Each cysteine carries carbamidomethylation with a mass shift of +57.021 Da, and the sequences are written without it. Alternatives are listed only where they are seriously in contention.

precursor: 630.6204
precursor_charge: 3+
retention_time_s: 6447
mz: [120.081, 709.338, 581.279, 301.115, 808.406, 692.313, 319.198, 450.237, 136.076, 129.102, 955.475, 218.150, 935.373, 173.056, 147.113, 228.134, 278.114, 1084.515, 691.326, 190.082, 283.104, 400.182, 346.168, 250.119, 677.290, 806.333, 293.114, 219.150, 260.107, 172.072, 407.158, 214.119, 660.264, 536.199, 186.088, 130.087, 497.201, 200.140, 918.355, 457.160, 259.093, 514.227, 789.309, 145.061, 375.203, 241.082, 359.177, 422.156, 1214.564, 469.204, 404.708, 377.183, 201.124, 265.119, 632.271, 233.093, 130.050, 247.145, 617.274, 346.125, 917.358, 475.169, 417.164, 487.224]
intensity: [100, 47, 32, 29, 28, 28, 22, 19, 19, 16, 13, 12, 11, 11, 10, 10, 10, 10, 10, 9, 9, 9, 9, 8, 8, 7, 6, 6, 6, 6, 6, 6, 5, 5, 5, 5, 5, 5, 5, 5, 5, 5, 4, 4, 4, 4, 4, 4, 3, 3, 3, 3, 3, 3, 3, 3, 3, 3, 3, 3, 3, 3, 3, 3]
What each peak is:
imm. F: 120.081
y1-H2O: 129.102
y1-NH3: 130.087
imm. Y: 136.076
a2: 145.061
y1: 147.113
b2: 173.056
int. GQ: 186.088
y2-H2O: 200.140
y2-NH3: 201.124
int. VN: 214.119
y2: 218.150
int. FV-CO: 219.150
int. QV: 228.134
int. MT: 233.093
int. EE-H2O: 241.082
int. FV: 247.145
int. NY-CO: 250.119
int. EE: 259.093
int. QM: 260.107
int. YE-CO: 265.119
int. NY: 278.114
b3-H2O: 283.104
int. YE: 293.114
b3: 301.115
y3: 319.198
y6-H2O^2: 346.168
int. VQM: 359.177
int. FVQ: 375.203
int. VNY: 377.183
b4: 400.182
y7^2: 404.708
int. NYE: 407.158
int. YEE: 422.156
y4: 450.237
b5-NH3: 497.201
b5: 514.227
int. NYEE: 536.199
y5: 581.279
b6-NH3: 660.264
b6: 677.290
y6-H2O: 691.326
y6-NH3: 692.313
y6: 709.338
b7-NH3: 789.309
b7: 806.333
y7: 808.406
b8-H2O: 917.358
b8-NH3: 918.355
b8: 935.373
y8: 955.475
y9: 1084.515
Top hit: DGQVNYEEFVQMMTAK
How sure: 99%
Close rivals: none in contention
Chemical formula: C81H124N20O28S2 | Precursor error: +3.1 ppm | Bond coverage: 14 of 15 | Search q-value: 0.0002 | Measured neutral mass: 1888.839 Da | Order not fixed by the main ion series: D1-G2

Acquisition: The protease used was Asp-N. The mass spectrometer used was Orbitrap Exploris 480, with HCD as the fragmentation method.